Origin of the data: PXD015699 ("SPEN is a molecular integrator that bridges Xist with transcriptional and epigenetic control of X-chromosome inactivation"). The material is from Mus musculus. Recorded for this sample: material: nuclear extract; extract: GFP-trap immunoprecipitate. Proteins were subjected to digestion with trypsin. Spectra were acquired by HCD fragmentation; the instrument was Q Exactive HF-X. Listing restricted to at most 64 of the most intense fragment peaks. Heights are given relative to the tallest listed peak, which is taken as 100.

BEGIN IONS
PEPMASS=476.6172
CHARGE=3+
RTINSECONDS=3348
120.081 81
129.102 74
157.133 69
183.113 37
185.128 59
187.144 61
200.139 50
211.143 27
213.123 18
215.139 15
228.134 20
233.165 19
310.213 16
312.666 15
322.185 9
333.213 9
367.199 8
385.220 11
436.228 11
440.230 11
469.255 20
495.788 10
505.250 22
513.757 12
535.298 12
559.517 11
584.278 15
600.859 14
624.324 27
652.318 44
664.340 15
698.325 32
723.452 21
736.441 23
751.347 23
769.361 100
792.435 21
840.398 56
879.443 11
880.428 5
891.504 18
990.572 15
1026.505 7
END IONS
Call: LNPIVVKEVFNR [0.99]
Modifications: none; Formula: C66H110N18O17; Error: +0.1 ppm; Share of listed intensity explained: 24%; Species: Mus musculus
Ion assignments:
  120.081 immonium F
  200.139 a2+
  792.435 y6+
  228.134 b2+
  891.504 y7+
  310.213 int(PIV)
  990.572 y8+
  664.340 y5+
  600.859 y10++
  535.298 y4+
  436.228 y3+
  495.788 y8++
Probably co-isolated: SRGFGFILFKDSSSVEK [z=4] - b5+ 505.250, b6+ 652.318, y7+ 751.347, y8+ 879.443, y9+ 1026.505